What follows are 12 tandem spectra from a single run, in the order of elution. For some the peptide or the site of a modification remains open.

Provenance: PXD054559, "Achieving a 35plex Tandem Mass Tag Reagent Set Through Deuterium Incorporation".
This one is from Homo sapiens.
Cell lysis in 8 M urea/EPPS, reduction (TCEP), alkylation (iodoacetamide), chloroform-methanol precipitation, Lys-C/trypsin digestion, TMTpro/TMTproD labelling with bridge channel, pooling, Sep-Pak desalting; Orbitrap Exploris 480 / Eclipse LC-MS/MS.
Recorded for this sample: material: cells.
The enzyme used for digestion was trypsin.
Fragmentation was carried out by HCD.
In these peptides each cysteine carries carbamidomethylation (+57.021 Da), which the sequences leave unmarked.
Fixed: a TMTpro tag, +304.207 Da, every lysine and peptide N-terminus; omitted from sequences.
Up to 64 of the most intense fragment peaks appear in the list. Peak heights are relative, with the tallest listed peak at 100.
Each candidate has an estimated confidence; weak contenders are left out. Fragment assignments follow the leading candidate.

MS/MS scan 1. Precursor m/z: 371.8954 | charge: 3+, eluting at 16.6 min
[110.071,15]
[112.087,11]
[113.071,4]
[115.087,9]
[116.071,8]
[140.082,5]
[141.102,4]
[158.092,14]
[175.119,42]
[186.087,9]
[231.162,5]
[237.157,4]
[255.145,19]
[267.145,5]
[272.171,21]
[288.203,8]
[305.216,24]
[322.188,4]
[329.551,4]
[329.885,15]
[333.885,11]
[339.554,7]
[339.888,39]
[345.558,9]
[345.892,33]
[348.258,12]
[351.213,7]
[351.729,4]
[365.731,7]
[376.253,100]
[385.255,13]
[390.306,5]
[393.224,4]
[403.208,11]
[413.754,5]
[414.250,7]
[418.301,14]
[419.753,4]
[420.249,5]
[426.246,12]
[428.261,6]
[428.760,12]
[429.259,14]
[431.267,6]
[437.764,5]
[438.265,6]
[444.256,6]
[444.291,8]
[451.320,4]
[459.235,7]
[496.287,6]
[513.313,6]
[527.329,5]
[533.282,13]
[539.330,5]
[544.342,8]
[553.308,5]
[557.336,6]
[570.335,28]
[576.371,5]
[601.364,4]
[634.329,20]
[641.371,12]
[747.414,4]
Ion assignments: 376.253 -> b1+; 175.119 -> y1+; 570.335 -> y5+; 305.216 -> tag ion; 272.171 -> y2+; 255.145 -> y2-NH3+; 158.092 -> y1-NH3+; 385.255 -> y3+; 641.371 -> y6+; 348.258 -> a1+; 112.087 -> immonium R-NH3; 544.342 -> b3+; 557.336 -> parent++; 513.313 -> y4+; 496.287 -> y4-NH3+; 553.308 -> y5-NH3+; 601.364 -> b4+
Putative peptide: APAGQLPR
Posterior probability: 0.99

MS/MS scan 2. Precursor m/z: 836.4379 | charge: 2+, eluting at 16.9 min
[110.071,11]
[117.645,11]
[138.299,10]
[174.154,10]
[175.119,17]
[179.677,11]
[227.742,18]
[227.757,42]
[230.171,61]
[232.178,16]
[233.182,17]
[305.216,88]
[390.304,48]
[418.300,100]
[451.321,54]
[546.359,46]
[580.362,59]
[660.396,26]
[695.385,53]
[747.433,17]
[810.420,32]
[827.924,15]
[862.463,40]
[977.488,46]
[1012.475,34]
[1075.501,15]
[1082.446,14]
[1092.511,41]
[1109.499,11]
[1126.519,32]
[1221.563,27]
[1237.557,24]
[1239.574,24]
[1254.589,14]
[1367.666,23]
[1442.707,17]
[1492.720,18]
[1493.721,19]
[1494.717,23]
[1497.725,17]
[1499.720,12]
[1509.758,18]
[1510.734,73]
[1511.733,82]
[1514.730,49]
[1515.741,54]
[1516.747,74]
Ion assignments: 418.300 -> b1+; 305.216 -> tag ion; 580.362 -> y2+; 451.321 -> y1+; 695.385 -> y3+; 390.304 -> a1+; 546.359 -> b2+; 977.488 -> b6+; 1092.511 -> b7+; 862.463 -> b5+; 1012.475 -> y6+; 1126.519 -> y7+; 810.420 -> y4+; 1221.563 -> b8+; 660.396 -> b3+; 1237.557 -> y8-NH3+; 747.433 -> b4+; 827.924 -> parent-NH3++; 1075.501 -> b7-NH3+; 1254.589 -> y8+; 1109.499 -> y7-NH3+
Putative peptide: LQNSDDDEK
Posterior probability: 0.99

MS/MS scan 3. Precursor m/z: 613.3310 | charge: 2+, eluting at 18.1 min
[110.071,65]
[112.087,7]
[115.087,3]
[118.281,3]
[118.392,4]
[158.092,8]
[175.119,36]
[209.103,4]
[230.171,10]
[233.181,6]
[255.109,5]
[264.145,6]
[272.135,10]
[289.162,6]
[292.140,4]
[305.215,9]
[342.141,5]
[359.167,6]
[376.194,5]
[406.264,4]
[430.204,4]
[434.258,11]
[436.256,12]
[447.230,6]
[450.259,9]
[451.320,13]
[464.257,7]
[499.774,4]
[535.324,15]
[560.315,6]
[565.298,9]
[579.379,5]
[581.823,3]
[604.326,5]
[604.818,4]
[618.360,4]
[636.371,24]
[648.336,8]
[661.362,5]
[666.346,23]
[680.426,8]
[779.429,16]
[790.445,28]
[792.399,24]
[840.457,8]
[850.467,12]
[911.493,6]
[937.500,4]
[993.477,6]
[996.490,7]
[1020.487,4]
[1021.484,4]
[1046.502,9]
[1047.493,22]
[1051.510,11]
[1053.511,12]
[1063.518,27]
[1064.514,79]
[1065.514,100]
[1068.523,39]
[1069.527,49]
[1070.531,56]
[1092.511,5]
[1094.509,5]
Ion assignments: 175.119 -> y1+; 792.399 -> y7+; 666.346 -> b3+; 779.429 -> b4+; 850.467 -> b5+; 434.258 -> b1+; 272.135 -> y2-NH3+; 305.215 -> tag ion; 565.298 -> b2+; 158.092 -> y1-NH3+; 648.336 -> b3-H2O+; 112.087 -> immonium R-NH3; 560.315 -> y5+; 359.167 -> y3-NH3+; 447.230 -> y4+; 289.162 -> y2+; 376.194 -> y3+; 661.362 -> y6+; 604.326 -> parent-H2O++; 937.500 -> b6+; 406.264 -> a1+; 604.818 -> parent-NH3++; 430.204 -> y4-NH3+
Putative peptide: EMTLASNR
Posterior probability: 0.99

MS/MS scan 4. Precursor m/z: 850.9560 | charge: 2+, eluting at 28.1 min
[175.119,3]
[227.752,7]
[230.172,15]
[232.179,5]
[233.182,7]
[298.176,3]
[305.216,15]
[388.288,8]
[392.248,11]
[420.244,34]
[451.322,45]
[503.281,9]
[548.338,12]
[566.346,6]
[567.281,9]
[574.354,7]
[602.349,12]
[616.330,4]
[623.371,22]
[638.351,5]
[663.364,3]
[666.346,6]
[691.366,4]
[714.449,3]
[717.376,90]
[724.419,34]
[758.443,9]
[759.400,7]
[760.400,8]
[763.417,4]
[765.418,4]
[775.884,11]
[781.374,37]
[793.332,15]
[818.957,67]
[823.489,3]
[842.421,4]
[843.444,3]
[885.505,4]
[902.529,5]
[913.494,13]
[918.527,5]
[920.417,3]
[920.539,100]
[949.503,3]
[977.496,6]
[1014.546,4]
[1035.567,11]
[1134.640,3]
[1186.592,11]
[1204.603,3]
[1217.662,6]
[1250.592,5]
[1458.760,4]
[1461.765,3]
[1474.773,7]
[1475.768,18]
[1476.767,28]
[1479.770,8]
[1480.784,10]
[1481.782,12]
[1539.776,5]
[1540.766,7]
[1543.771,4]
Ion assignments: 920.539 -> y6+; 717.376 -> b4-CH4SO+; 818.957 -> parent-CH4SO++; 451.322 -> y1+; 781.374 -> b4+; 420.244 -> b1+; 724.419 -> y4+; 623.371 -> y3+; 305.216 -> tag ion; 913.494 -> b6-CH4SO+; 548.338 -> y2-H2O+; 602.349 -> b3-CH4SO+; 1035.567 -> y7+; 392.248 -> a1+; 1186.592 -> b9-CH4SO+; 567.281 -> b2+; 503.281 -> b2-CH4SO+; 977.496 -> b6+; 566.346 -> y2+; 666.346 -> b3+; 1250.592 -> b9+; 638.351 -> a3+; 902.529 -> y6-H2O+; 1014.546 -> b7-CH4SO+; 823.489 -> y5+; 1134.640 -> y8+; 298.176 -> internal PVT; 949.503 -> a6+
Putative peptide: DM(ox)VDPVTGDK
Posterior probability: 0.99

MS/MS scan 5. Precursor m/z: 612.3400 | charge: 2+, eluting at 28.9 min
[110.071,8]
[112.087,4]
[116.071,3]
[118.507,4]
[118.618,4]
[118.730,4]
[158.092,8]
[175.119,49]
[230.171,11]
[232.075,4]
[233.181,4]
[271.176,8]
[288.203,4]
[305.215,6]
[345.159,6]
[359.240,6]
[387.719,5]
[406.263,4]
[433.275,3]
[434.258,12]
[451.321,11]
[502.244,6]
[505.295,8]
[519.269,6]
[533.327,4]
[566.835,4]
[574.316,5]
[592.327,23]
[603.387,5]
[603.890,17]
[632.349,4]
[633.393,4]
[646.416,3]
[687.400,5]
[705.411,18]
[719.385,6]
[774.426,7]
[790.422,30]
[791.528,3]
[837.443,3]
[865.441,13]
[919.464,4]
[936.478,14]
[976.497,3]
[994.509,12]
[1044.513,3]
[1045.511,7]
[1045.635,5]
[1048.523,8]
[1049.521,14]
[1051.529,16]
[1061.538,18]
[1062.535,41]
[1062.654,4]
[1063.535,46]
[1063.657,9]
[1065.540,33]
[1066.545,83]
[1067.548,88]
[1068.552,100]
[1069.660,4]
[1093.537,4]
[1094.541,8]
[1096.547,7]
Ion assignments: 175.119 -> y1+; 790.422 -> y7+; 592.327 -> b3+; 705.411 -> b4+; 936.478 -> b6+; 865.441 -> b5+; 434.258 -> b1+; 158.092 -> y1-NH3+; 271.176 -> y2-NH3+; 505.295 -> b2+; 345.159 -> internal ICA; 502.244 -> y4-NH3+; 359.240 -> y3+; 305.215 -> tag ion; 519.269 -> y4+; 719.385 -> y6+; 687.400 -> b4-H2O+; 574.316 -> b3-H2O+; 112.087 -> immonium R-NH3; 288.203 -> y2+; 406.263 -> a1+; 632.349 -> y5+; 837.443 -> a5+
Putative peptide: EASICALR
Posterior probability: 0.99

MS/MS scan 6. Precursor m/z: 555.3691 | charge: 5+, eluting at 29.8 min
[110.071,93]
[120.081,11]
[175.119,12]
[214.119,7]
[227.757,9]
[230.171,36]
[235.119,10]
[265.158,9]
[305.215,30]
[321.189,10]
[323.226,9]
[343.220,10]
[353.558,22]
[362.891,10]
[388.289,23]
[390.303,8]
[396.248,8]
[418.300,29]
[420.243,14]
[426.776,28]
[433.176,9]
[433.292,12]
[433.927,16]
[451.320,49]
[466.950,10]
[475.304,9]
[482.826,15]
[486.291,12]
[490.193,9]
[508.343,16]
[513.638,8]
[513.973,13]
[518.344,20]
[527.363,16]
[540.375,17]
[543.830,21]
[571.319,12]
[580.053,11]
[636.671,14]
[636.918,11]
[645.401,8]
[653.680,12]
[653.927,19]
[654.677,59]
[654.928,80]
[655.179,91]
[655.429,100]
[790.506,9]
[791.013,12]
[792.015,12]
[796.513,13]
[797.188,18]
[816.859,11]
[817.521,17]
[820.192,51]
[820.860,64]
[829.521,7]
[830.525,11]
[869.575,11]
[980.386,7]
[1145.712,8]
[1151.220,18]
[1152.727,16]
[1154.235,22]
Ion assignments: 451.320 -> y1+; 305.215 -> tag ion; 518.344 -> b4++; 540.375 -> y4++; 482.826 -> b3++; 433.292 -> b2++; 869.575 -> y7++; 580.053 -> y7+++
Putative peptide: KQVAPEKPVKK
Posterior probability: 0.90

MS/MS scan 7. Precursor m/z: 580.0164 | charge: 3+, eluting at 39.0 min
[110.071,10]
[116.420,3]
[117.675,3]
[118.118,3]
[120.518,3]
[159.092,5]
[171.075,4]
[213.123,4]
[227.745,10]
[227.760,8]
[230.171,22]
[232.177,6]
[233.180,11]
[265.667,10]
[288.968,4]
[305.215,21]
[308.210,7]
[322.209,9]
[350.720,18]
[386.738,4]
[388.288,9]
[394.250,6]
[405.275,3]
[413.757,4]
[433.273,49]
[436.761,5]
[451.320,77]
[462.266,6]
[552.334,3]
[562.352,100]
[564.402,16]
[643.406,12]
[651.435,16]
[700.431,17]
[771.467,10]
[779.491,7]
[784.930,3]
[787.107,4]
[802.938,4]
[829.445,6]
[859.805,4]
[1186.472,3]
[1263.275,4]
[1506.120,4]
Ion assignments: 451.320 -> y1+; 433.273 -> b1+; 305.215 -> tag ion; 700.431 -> b4+; 564.402 -> y2+; 651.435 -> y3+; 643.406 -> b3+; 771.467 -> b5+; 779.491 -> y5+; 405.275 -> a1+
Putative peptide: QPLGATSGASLK
Posterior probability: 0.99

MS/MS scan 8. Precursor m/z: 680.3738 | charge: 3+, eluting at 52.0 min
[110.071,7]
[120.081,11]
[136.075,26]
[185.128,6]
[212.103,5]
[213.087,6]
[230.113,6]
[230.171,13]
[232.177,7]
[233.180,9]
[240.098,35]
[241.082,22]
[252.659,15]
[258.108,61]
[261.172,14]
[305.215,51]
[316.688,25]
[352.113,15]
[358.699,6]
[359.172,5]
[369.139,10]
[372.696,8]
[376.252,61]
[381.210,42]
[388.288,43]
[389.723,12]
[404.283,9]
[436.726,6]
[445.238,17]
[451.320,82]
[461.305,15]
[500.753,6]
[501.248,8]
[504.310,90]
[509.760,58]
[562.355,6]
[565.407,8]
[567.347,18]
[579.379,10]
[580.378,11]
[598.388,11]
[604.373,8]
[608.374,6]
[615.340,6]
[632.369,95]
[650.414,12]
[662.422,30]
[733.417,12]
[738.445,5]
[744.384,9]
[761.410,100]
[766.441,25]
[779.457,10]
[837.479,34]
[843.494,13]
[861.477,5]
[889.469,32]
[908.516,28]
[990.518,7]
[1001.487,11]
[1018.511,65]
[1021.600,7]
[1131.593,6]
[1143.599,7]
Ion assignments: -
Putative peptide: unidentified

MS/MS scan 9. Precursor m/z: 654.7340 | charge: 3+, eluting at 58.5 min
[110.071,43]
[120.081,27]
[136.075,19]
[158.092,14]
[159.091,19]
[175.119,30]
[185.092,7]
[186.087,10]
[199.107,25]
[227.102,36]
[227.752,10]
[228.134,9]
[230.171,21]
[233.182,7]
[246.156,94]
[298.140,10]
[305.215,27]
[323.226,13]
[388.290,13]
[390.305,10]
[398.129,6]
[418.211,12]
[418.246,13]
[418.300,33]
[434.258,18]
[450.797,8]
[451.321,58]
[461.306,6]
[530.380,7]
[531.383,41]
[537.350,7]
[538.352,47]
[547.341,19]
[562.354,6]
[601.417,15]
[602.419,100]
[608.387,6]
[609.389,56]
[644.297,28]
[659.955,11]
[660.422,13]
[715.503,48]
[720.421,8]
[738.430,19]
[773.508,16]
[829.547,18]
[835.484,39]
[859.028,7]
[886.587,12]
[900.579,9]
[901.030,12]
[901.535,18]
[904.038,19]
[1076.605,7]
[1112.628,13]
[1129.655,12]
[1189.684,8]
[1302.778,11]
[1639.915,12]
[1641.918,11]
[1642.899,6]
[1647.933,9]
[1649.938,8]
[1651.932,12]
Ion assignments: 246.156 -> y2+; 175.119 -> y1+; 644.297 -> y6+; 305.215 -> tag ion; 547.341 -> b2+; 434.258 -> b1+; 773.508 -> b4+; 158.092 -> y1-NH3+; 660.422 -> b3+; 418.211 -> y4+; 886.587 -> b5+; 659.955 -> b6++; 1302.778 -> y9+; 1189.684 -> y8+; 859.028 -> b10++; 1076.605 -> y7+
Putative peptide: EIILLKPEGDAR
Posterior probability: 0.99

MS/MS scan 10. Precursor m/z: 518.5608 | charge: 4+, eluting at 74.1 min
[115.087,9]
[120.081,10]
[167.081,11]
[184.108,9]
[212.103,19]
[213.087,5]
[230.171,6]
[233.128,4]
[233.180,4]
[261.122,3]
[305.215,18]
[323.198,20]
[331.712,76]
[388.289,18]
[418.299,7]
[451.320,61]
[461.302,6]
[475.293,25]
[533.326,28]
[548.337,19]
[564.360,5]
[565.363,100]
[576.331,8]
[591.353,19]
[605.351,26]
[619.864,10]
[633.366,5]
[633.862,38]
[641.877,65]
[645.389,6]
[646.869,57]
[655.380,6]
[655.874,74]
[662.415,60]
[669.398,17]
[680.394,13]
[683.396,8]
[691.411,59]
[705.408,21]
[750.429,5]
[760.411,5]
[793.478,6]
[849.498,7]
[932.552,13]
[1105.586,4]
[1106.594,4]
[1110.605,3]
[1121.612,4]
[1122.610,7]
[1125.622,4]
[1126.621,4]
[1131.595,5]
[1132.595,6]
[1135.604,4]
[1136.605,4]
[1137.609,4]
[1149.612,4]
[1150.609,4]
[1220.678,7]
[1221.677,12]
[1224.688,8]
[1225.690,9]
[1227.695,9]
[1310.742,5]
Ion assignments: 565.363 -> y2+; 331.712 -> y3++; 655.874 -> b8++; 451.320 -> y1+; 662.415 -> y3+; 646.869 -> b8-H2O++; 533.326 -> b2+; 605.351 -> b7++; 475.293 -> b5++; 705.408 -> b9++; 323.198 -> y3-NH3++; 548.337 -> y2-NH3+; 212.103 -> internal PN; 305.215 -> tag ion; 680.394 -> b3+; 932.552 -> b5-NH3+; 120.081 -> immonium F; 184.108 -> internal PN-CO; 418.299 -> b1+; 793.478 -> b4+; 645.389 -> y3-NH3+; 1310.742 -> b8+; 233.128 -> internal PY-CO; 261.122 -> internal PY
Putative peptide: LDFLRPYTVPNK
Posterior probability: 0.99

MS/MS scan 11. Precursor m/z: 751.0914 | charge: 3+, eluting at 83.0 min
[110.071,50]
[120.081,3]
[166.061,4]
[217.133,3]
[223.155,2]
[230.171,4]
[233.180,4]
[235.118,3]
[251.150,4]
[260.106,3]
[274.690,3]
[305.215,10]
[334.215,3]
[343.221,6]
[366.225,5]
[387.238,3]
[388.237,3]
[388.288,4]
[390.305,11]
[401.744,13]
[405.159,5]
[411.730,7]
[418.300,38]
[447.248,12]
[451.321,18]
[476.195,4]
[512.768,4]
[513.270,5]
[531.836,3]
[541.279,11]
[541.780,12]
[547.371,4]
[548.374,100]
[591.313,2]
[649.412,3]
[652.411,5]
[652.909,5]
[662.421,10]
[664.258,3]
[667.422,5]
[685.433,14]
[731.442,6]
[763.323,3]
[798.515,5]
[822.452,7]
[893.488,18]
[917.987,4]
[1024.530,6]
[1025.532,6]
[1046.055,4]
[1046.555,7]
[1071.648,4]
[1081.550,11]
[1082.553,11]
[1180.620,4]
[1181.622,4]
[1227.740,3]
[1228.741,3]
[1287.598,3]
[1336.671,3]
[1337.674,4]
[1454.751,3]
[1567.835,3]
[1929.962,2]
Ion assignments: 548.374 -> y2+; 110.071 -> immonium H; 418.300 -> b1+; 451.321 -> y1+; 893.488 -> b5+; 685.433 -> y3+; 1082.553 -> b7+ isotope; 1081.550 -> b7+; 390.305 -> a1+; 305.215 -> tag ion; 662.421 -> b3+; 822.452 -> b4+; 1025.532 -> b6+ isotope; 1024.530 -> b6+; 343.221 -> y3++; 798.515 -> y4+; 667.422 -> y3-H2O+; 405.159 -> internal PFC; 1181.622 -> b8+ isotope; 251.150 -> internal IH; 1071.648 -> y7+; 476.195 -> internal PFCA; 1337.674 -> b10-H2O+ isotope; 1180.620 -> b8+; 274.690 -> y2++; 1336.671 -> b10-H2O+; 1228.741 -> y9+ isotope; 1227.740 -> y9+; 664.258 -> internal PFCAMG; 120.081 -> immonium F; 235.118 -> internal HP; 260.106 -> internal AMG; 223.155 -> internal IH-CO
Putative peptide: LPFCAMGVSSVIHPK
Posterior probability: 0.99

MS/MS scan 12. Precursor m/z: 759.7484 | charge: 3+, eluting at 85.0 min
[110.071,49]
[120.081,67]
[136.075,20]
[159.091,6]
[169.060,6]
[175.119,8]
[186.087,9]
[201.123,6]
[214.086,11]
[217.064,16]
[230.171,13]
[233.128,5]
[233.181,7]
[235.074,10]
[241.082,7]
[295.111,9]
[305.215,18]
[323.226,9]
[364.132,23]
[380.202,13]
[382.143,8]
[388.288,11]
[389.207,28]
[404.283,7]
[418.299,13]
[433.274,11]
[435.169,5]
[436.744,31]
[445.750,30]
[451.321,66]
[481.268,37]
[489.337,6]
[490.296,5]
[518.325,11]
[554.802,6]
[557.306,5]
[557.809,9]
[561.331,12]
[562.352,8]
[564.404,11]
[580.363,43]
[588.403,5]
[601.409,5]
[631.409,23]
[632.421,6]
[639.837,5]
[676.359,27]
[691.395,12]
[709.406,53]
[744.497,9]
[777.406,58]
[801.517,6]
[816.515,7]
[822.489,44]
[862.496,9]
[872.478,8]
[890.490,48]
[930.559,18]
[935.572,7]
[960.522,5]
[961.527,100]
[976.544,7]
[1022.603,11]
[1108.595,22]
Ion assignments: 961.527 -> b7+; 120.081 -> immonium F; 451.321 -> y1+; 777.406 -> b5+; 709.406 -> y3+; 890.490 -> b6+; 822.489 -> y4+; 580.363 -> y2+; 676.359 -> b4+; 364.132 -> internal FM(ox)S-H2O; 1108.595 -> b8+; 305.215 -> tag ion; 217.064 -> internal M(ox)S-H2O; 691.395 -> y3-H2O+; 561.331 -> b3+; 433.274 -> b1+; 1022.603 -> y6+; 235.074 -> internal M(ox)S; 295.111 -> internal FM(ox); 862.496 -> a6+; 872.478 -> b6-H2O+; 562.352 -> y2-H2O+; 382.143 -> internal FM(ox)S; 935.572 -> y5+; 201.123 -> internal SL; 490.296 -> b2+
Putative peptide: QGADTLAFM(ox)SLLEEK
Posterior probability: 0.99